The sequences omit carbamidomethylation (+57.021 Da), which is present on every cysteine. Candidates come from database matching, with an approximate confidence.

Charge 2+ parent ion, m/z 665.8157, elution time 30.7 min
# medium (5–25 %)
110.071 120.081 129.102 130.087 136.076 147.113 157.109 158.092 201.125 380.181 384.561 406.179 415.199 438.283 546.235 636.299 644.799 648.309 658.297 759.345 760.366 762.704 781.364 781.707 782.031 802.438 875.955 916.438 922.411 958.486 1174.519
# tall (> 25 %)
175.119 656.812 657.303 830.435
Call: REEMVNYFSR
Confidence: high
Close rivals: none
Mods: none
Chemical formula: C57H87N17O18S
Calculated mass: 1329.6136 Da
Mass error: +2.5 ppm
Explained intensity: 55%
Cleavages seen: 6 of 9
Source protein: N-alpha-acetyltransferase 35, NatC auxiliary subunit (Naa35, Q6PHQ8)
Taxon: Mus musculus
Measured neutral mass: 1329.617 Da
Residues the ladder does not order: V5-N6, F8-S9
Peak annotations: prec-NH3^2 657.30, y_1 175.12, prec-H2O^2 656.81, F immonium 120.08, y_9 1174.52, Y immonium 136.08, y_7 916.44, b_7 922.41, b_6 759.35, y_1-H2O 157.11, b_4 546.24, b_3 415.20, y_1-NH3 158.09, b_6^2 380.18

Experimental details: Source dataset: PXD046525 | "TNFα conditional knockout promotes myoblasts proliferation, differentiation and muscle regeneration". Sample source (organism): Mus musculus. The sample was digested using trypsin. The mass spectrometer used was Orbitrap Exploris 480, with HCD as the fragmentation method.